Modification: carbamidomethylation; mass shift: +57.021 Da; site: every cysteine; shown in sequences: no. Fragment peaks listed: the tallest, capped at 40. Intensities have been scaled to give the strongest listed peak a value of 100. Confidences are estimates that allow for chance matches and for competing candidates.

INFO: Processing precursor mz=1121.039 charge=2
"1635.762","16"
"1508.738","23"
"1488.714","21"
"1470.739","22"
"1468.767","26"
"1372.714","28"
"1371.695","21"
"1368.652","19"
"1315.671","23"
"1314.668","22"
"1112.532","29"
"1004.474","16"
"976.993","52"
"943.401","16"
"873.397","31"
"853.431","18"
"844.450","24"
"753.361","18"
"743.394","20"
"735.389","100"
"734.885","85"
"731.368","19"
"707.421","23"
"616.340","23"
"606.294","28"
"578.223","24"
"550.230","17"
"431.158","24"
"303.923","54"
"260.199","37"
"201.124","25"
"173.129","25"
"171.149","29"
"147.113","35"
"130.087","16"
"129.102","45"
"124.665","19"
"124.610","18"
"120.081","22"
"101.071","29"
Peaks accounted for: y1 at 147.113 | y6 at 743.394 | y7 at 844.450 | y8 at 1004.474 | y12 at 1508.738 | y1-18 at 129.102 | y1-17 at 130.087 | precursor-17^2+ at 1112.532 | imm Q at 101.071 | imm F at 120.081
Likeliest peptide: FPLM[Oxidation]LDVYELCTPELQEK (high, 90%)
Mods: oxidation on M4
Molecular formula: C101H157N21O32S2
Share of listed intensity explained: 23%
Measured neutral mass: 2240.063 Da
Order not fixed by the main ion series: F1-D6, V7-L10, P13-E17

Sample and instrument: The origin of the sample is Mus musculus. MTBE/MeOH/NH4Cl extraction; protein pellet lysed in urea, reduced, alkylated, trypsin digested, C18 desalted; nanoLC Q Exactive HF-X, DDA, positive mode. Sample details: genotype: wild type; health: healthy. The enzyme used for digestion was trypsin. Instrument: Q Exactive HF-X; fragmentation: HCD.